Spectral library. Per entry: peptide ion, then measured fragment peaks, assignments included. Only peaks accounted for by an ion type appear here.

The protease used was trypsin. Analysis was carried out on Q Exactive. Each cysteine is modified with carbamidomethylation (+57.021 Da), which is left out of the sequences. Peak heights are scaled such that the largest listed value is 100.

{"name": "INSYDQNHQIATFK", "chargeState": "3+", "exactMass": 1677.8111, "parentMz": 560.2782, "peaks": [[120.081, 70, "imm. F"], [129.102, 100, "y1-18"], [130.087, 47, "y1-17"], [136.076, 53, "imm. Y"], [147.113, 73, "y1"], [174.088, 18, "int NS-28"], [200.139, 13, "a2"], [202.082, 19, "int NS"], [211.108, 30, "b2-17"], [223.108, 46, "int SY-28"], [228.134, 45, "b2"], [243.109, 4, "int QN"], [244.093, 10, "int DQ"], [251.102, 12, "int SY"], [276.171, 11, "y2-18"], [294.181, 47, "y2"], [380.169, 5, "int QNH"], [395.229, 25, "y3"], [466.266, 33, "y4"], [579.350, 20, "y5"], [707.408, 12, "y6"], [844.467, 16, "y7"], [958.509, 15, "y8"], [1201.598, 10, "y10"]]}
Probability: 99%

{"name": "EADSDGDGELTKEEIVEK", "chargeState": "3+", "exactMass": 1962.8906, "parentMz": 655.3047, "peaks": [[147.113, 70, "y1"], [173.056, 8, "int DG"], [173.092, 43, "a2"], [175.072, 56, "int DS-28"], [183.077, 100, "b2-18"], [185.056, 25, "int DS-18"], [187.072, 14, "int AD"], [201.087, 10, "b2"], [203.066, 28, "int DS"], [258.145, 47, "y2-18"], [276.156, 49, "y2"], [298.103, 41, "b3-18"], [359.121, 7, "int GDGE"], [375.224, 29, "y3"], [488.309, 8, "y4"], [599.340, 10, "y5-18"], [746.392, 9, "y6"], [874.487, 7, "y7"], [975.534, 15, "y8"], [1088.619, 11, "y9"]]}
Probability: 99%

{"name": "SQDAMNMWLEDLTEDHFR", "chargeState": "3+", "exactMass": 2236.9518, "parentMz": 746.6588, "peaks": [[159.092, 80, "imm. W"], [175.119, 54, "y1"], [188.103, 10, "a2"], [199.071, 18, "b2-17"], [215.139, 11, "int LT"], [216.098, 100, "b2"], [243.134, 13, "int LE"], [245.077, 11, "int ED"], [246.091, 33, "int MN"], [300.171, 11, "int WL"], [317.128, 11, "int AMN"], [331.125, 62, "b3"], [432.155, 11, "int DAMN"], [432.171, 18, "int NMW"], [459.247, 53, "y3"], [574.273, 17, "y4"], [703.317, 19, "y5"], [804.365, 18, "y6"], [917.447, 13, "y7"], [1032.475, 45, "y8"], [1143.509, 14, "y9-18"], [1161.516, 55, "y9"], [1274.601, 40, "y10"], [1460.681, 16, "y11"]]}
Probability: 99%

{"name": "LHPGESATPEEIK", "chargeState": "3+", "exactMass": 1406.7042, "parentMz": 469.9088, "peaks": [[102.055, 22, "imm. E"], [110.072, 99, "imm. H"], [129.102, 52, "y1-18"], [130.087, 45, "y1-17"], [147.113, 49, "y1"], [223.156, 26, "a2"], [251.150, 100, "b2"], [260.197, 31, "y2"], [284.125, 35, "int PGE"], [356.146, 53, "int PEE"], [371.156, 9, "int PGES"], [371.229, 7, "y3-18"], [389.239, 10, "y3"], [442.194, 8, "int PGESA"], [518.282, 19, "y4"], [603.289, 10, "b6-18"], [615.335, 71, "y5"], [621.299, 10, "b6"], [664.342, 7, "a7"], [674.330, 6, "b7-18"], [692.336, 25, "b7"], [1042.506, 9, "y10-18"]]}
Probability: 99%